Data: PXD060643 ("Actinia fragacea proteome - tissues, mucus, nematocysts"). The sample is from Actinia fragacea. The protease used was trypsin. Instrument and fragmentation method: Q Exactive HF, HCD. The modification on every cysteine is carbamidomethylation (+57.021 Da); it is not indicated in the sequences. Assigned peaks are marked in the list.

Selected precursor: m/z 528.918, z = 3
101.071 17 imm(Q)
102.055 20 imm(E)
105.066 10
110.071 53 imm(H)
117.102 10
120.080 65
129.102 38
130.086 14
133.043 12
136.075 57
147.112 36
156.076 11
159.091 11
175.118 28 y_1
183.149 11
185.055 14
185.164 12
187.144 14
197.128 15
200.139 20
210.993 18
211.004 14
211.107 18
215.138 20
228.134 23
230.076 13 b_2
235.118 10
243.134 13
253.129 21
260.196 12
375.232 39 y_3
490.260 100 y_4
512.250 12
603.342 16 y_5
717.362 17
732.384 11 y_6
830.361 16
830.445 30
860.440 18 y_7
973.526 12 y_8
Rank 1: DNNMHIQELN[Deamidated]SLR
Assignment confidence: firm, 99%
Alternatives: n/a
Elemental formula: C64H105N21O24S | Explained intensity: 36% | Bond coverage: 8 of 12 | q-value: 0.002 | Residues whose order the peaks leave open: D1-N2, N3-H5, S11-L12